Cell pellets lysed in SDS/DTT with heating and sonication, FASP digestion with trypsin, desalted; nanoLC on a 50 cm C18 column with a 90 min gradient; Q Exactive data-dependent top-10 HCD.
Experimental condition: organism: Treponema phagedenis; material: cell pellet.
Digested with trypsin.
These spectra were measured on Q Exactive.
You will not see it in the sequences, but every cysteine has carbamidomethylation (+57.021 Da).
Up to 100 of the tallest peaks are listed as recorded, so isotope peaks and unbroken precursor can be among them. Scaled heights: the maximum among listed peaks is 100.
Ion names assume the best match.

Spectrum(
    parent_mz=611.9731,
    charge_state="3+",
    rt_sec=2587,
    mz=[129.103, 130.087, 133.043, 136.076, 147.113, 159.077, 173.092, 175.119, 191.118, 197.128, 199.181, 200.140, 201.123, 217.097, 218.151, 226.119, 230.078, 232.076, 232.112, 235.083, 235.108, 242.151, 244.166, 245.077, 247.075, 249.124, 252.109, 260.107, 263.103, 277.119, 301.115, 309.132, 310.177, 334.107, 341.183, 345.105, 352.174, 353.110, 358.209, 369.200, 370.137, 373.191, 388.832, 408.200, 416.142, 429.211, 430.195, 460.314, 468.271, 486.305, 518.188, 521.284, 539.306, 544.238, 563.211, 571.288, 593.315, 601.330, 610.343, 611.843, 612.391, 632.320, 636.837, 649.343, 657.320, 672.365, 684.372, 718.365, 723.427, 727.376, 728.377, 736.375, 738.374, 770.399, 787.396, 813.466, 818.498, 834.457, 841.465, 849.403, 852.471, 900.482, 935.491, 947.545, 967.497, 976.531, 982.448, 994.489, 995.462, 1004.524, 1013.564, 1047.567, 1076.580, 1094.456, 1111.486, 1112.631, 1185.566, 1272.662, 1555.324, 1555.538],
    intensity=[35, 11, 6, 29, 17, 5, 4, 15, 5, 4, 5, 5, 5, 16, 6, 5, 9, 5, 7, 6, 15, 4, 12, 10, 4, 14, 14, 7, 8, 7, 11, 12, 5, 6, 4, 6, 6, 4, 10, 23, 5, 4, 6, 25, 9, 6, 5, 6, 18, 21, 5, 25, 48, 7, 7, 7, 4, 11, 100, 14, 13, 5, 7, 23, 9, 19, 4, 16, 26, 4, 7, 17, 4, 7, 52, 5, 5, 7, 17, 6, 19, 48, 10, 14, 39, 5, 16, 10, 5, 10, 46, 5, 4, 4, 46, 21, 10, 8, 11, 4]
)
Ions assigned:
175.119	y1 +R
369.200	y3 +GH
468.271	y4 +V
539.306	y5 +A
610.343	y6 +A
723.427	y7 +I
852.471	y8 +E
967.497	y9 +D
1185.566	y11 +SM
657.320	y12^2 +Q
252.109	b2 +NH
309.132	b3 +G
408.200	b4 +V
521.284	b5 +I
649.343	b6 +Q
736.375	b7 +S
982.448	b9 +MD
1111.486	b10 +E
352.174	y3-NH3
593.315	y6-NH3
834.457	y8-H2O
235.083	b2-NH3
632.320	b6-NH3
718.365	b7-H2O
849.403	b8-H2O
1094.456	b10-NH3
242.151	internal-IQ
245.077	internal-DE
247.075	internal-MD
334.107	internal-SMD
Rank 1: NHGVIQSMDEIAAVGHR [99%]
Mods: none | Chemical formula: C76H124N26O25S | Mass error: +1.3 ppm | Share of listed intensity explained: 43% | Backbone bonds with an ion: 14 of 16 | From protein: Acetate kinase (ackA, A0A0B7H073) | Observed mass: 1832.897 Da